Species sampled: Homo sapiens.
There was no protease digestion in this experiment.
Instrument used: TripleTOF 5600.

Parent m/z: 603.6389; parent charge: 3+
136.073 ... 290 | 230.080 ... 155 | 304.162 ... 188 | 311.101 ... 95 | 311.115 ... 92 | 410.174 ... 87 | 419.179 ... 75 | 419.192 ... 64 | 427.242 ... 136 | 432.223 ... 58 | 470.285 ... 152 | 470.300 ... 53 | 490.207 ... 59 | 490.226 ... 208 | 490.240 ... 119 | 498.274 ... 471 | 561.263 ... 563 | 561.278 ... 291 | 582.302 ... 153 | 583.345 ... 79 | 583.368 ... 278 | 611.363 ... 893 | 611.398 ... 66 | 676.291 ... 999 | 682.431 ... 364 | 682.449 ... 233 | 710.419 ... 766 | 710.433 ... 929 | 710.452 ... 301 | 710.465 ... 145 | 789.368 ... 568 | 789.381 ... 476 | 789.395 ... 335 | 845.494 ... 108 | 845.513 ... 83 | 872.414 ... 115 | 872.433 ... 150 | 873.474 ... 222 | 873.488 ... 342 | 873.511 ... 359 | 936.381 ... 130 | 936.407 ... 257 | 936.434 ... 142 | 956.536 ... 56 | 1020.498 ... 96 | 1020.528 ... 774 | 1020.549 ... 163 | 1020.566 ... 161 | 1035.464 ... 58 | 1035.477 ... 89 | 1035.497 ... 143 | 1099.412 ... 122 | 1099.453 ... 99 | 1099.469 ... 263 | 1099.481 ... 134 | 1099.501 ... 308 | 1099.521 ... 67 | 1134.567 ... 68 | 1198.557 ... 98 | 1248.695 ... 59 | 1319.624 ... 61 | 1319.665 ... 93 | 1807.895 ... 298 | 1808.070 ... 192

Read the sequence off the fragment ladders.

For precursor m/z 603.6389 and charge 3+: neutral mass 1807.895 Da.

We read the y series from the C-terminus, starting from water plus a proton (19.018):
y2 304.162: +285.144 = a gap, perhaps E + R, or V + W
y3 419.192: +115.030 = D
y4 490.226: +71.034 = A
y5 561.263: +71.037 = A
y6 676.291: +115.028 = D
y7 789.368: +113.077 = L/I
y8 936.407: +147.039 = M(+15.99)
y9 1099.469: +163.062 = Y
y10 1198.557: +99.088 = V
Delta mass, final y ion to intact peptide (MH+): 610.35 = an unresolved gap

Start at 1.007 (a proton) and follow the b series from the N-terminus:
b? 427.242: +426.235 = an unresolved gap
b? 498.274: +71.032 = A
b? 611.363: +113.089 = L/I
b? 710.433: +99.070 = V
b? 873.488: +163.055 = Y
b? 1020.528: +147.040 = M(+15.99)
b? 1319.665: +299.137 = an unresolved gap

So far the sequence reads [426.235]ALVYM[Oxidation]LDAAD[285.144], with masses in place of the unread parts. L stands for leucine or isoleucine, which have the same mass.

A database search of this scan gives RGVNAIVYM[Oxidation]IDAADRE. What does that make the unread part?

Gap 426.235 -> RGVN (426.234)
Gap 285.144 -> RE (285.144)
Total: 1807.889 Da calculated, 1807.895 Da from the precursor.

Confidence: 99%
Assignments: 304.162 y2 +RE | 419.192 y3 +D | 490.226 y4 +A | 561.263 y5 +A | 676.291 y6 +D | 789.368 y7 +I | 936.407 y8 +M[Oxidation] | 1099.469 y9 +Y | 1198.557 y10 +V | 427.242 b4 | 498.274 b5 +A | 611.363 b6 +I | 710.433 b7 +V | 873.488 b8 +Y | 1020.528 b9 +M[Oxidation] | 1319.665 b12 +IDA | 872.414 y8-CH4SO | 1035.477 y9-CH4SO | 789.381 y14-H2O²⁺ | 956.536 b9-CH4SO | 470.285 a5 | 583.368 a6 | 682.431 a7 | 845.494 a8 | 582.302 precursor-CH4SO³⁺ | 311.101 int. YM[Oxidation] | 410.174 int. VYM[Oxidation] | 136.073 imm. Y